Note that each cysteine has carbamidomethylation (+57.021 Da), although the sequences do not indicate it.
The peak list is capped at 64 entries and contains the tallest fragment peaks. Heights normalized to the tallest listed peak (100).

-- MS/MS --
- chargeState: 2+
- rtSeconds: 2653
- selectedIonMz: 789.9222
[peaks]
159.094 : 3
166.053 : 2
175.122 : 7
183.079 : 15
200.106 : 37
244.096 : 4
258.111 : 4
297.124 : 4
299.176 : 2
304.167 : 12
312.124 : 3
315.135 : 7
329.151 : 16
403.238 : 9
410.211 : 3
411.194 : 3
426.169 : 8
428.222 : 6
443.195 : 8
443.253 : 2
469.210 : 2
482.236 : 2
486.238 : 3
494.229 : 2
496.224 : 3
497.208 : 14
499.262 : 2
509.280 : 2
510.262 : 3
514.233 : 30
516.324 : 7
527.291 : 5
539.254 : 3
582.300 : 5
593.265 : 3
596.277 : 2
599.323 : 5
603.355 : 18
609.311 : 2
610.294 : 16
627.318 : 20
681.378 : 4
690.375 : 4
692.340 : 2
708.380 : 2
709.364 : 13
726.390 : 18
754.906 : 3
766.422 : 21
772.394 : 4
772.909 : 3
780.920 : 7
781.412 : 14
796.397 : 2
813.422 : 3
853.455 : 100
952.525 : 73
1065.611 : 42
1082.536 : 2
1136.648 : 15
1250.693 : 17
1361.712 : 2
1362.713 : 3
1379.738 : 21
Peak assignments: 175.122 y1 +R; 304.167 y2 +E; 403.238 y3 +V; 516.324 y4 +L; 603.355 y5 +S; 766.422 y6 +Y; 853.455 y7 +S; 952.525 y8 +V; 1065.611 y9 +L; 1136.648 y10 +A; 1250.693 y11 +N; 200.106 b2 +AQ; 183.079 b2-NH3; 299.176 internal NAL
Matches:
#1 AQKNALVSYSLVER selected as M+1 [90%]
Modifications: none
Formula: C69H116N20O22
Monoisotopic mass: 1576.8573 Da
Explained intensity: 55%
Protein match: Protocadherin alpha-12 (PCDHA12, Q9UN75)
Protein's organism: Homo sapiens
Residues the ladder does not order: A1-Q2

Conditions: Sample source (organism): Homo sapiens. Fragment ions were generated by HCD.